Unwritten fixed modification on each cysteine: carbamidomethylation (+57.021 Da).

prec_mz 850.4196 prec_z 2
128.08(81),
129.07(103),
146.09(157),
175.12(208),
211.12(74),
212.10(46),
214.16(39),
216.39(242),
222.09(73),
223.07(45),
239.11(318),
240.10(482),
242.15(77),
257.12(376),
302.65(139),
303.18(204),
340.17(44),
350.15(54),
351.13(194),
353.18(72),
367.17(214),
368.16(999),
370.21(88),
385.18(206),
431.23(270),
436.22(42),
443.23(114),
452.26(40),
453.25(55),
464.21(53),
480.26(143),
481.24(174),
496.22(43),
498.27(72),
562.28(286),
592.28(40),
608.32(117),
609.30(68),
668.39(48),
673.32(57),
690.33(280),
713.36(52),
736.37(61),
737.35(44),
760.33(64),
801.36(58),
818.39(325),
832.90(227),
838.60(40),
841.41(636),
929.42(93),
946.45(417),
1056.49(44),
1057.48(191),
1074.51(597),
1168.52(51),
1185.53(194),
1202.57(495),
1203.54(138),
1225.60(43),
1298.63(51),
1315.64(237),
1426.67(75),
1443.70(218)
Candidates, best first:
#1 QQQLQQQQQMQQR | 99%
PTMs: none
Matched intensity: 77%
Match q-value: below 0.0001
Protein: Heterogeneous nuclear ribonucleoprotein k (EmuJ_000316300, A0A068Y224)
Precursor neutral mass: 1698.825 Da
Order taken from the database: none
Fragment assignments:
128.08(81) <?>,
129.07(103) <?>,
146.09(157) <?>,
175.12(208) <y1>,
211.12(74) <?>,
212.10(46) <?>,
214.16(39) <int. QL-28>,
216.39(242) <?>,
222.09(73) <?>,
223.07(45) <?>,
239.11(318) <b2-18>,
240.10(482) <b2-17>,
242.15(77) <int. QL>,
257.12(376) <b2>,
302.65(139) <?>,
303.18(204) <y2>,
340.17(44) <?>,
350.15(54) <?>,
351.13(194) <?>,
353.18(72) <?>,
367.17(214) <b3-18>,
368.16(999) <b3-17>,
370.21(88) <int. QQL>,
385.18(206) <b3>,
431.23(270) <y3>,
436.22(42) <?>,
443.23(114) <?>,
452.26(40) <?>,
453.25(55) <?>,
464.21(53) <?>,
480.26(143) <b4-18>,
481.24(174) <b4-17>,
496.22(43) <?>,
498.27(72) <b4>,
562.28(286) <y4>,
592.28(40) <?>,
608.32(117) <b5-18>,
609.30(68) <b5-17>,
668.39(48) <?>,
673.32(57) <?>,
690.33(280) <y5>,
713.36(52) <?>,
736.37(61) <b6-18>,
737.35(44) <b6-17>,
760.33(64) <?>,
801.36(58) <y6-17>,
818.39(325) <y6>,
832.90(227) <?>,
838.60(40) <?>,
841.41(636) <p-18^2>,
929.42(93) <y7-17>,
946.45(417) <y7>,
1056.49(44) <?>,
1057.48(191) <y8-17>,
1074.51(597) <y8>,
1168.52(51) <?>,
1185.53(194) <y9-17>,
1202.57(495) <y9>,
1203.54(138) <?>,
1225.60(43) <?>,
1298.63(51) <y10-17>,
1315.64(237) <y10>,
1426.67(75) <y11-17>,
1443.70(218) <y11>

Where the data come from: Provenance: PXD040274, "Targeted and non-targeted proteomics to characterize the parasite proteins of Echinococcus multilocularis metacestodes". The sample derives from Echinococcus multilocularis. Sample conditions: material: metacestode vesicle tissue; method: nanoLC C18, Q Exactive, data-dependent label-free. Digestion: trypsin. The fragmentation method was HCD.